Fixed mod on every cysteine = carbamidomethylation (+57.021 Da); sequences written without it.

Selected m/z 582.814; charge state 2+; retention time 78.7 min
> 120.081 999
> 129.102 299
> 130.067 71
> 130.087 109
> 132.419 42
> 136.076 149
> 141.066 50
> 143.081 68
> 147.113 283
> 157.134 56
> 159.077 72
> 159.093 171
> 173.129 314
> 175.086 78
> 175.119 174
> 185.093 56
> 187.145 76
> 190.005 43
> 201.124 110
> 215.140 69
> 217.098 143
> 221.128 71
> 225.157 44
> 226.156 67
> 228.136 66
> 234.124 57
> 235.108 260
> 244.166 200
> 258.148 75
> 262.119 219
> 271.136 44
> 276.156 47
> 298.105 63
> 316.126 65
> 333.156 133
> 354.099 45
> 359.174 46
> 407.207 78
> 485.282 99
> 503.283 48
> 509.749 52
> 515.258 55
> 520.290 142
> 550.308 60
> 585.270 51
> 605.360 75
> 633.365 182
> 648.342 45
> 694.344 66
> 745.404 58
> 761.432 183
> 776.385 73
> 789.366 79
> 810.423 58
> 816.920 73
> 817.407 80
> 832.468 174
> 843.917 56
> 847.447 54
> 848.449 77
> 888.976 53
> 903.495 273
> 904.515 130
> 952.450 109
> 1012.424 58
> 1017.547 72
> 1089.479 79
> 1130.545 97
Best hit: FNAAQLITMR (confidence 0.99)
Modifications: none; Bond coverage: 8 of 9; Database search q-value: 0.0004; Stretches of unproven order: T8-M9
Annotation: 120.081 = Imm-F, 903.495 = y8, 262.119 = b2, 761.432 = y6, 633.365 = y5, 832.468 = y7, 175.119 = y1, 520.290 = y4, 333.156 = b3, 407.207 = y3, 1017.547 = y9, 316.126 = b3-NH3, 234.124 = a2

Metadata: Cleaved with trypsin. Measured on Q Exactive HF.